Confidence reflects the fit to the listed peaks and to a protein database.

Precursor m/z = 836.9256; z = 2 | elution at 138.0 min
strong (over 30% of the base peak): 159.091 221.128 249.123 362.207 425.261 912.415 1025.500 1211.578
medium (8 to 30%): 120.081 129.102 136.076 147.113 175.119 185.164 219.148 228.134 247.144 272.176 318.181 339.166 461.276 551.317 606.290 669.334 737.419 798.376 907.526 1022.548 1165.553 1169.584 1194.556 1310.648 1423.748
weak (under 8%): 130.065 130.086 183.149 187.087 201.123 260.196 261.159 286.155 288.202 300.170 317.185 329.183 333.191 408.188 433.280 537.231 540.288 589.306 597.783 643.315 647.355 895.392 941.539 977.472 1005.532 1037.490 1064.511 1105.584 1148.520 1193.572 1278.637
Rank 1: FVAWM(+15.99)N(+0.98)GLSVYQIK (very strong)
Monoisotopic mass: 1671.8331 Da
Error: +2.1 ppm
Matched intensity: 24%
Backbone bonds with an ion: 9 of 13
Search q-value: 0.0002
Precursor neutral mass: 1671.837 Da
Order not fixed by the main ion series: F1-V2, G7-L8, S9-V10, Y11-Q12
Assignments:
147.113  y1
260.196  y2
551.317  y4
737.419  y6
907.526  y8
1022.548  y9
1169.584  y10
247.144  b2
318.181  b3
129.102  y1-H2O
130.086  y1-NH3
1005.532  y9-NH3
1105.584  y10-CH4SO
669.334  y11-H2O++
300.170  b3-H2O
219.148  a2
120.081  imm. F
136.076  imm. Y
159.091  imm. W
Probable second peptide in the scan: TFLVWINEEDHLR, 2+, precursor 836.43. Ions: y1 175.119, b2 249.123, y2 288.202, b3 362.207, y3 425.261, b4 461.276, y4 540.288, b5 647.355, y6 798.376, y7 912.415, y8 1025.500, y9 1211.578, y10 1310.648

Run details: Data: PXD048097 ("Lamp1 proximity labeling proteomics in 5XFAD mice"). This one is from Mus musculus. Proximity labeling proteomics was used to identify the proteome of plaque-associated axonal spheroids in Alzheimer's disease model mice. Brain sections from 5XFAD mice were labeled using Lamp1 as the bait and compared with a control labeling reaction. The sample: treatment: proximity labeling with Lamp1 bait. The peptides come from proteins digested with trypsin. Run on Q Exactive, fragmented with HCD.